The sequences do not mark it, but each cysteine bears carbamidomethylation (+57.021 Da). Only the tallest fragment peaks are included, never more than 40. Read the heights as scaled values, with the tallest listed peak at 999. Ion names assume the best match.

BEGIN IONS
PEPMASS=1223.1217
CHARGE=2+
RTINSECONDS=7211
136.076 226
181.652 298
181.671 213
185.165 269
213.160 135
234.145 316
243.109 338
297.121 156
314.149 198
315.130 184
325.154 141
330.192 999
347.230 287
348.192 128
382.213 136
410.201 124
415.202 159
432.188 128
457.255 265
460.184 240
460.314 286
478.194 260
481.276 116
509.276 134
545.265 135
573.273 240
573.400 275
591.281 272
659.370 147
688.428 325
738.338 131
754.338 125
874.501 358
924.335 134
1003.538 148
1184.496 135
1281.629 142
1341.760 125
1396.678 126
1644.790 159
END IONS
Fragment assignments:
- 234.145: y2
- 347.230: y3
- 460.314: y4
- 573.400: y5
- 688.428: y6
- 874.501: y7
- 1003.538: y8
- 1281.629: y10
- 213.160: b2
- 509.276: b6-NH3
- 185.165: a2
- 243.109: int(NGA)
- 348.192: int(AYL)
- 478.194: int(FTND)
- 136.076: imm Y
Candidate: LVNGAAYLFTNDYEWDLLLSK, 90%
Modifications: none | Molecular formula: C115H169N25O34 | Monoisotopic mass: 2444.2264 Da | Precursor error: +1.0 ppm | Bond coverage: 9 of 20 | Protein match: Adenosine kinase (adoK, P9WID5) | Order taken from the database: L1-V2, N3-N11, D12-Y13, S20-K21

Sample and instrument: The sample was prepared from Mycobacterium tuberculosis H37Rv. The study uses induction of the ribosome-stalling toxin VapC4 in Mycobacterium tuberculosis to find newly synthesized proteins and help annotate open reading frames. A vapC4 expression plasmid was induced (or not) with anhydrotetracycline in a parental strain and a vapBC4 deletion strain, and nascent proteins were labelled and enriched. Digestion protease: trypsin. Analysis was carried out on Orbitrap Eclipse.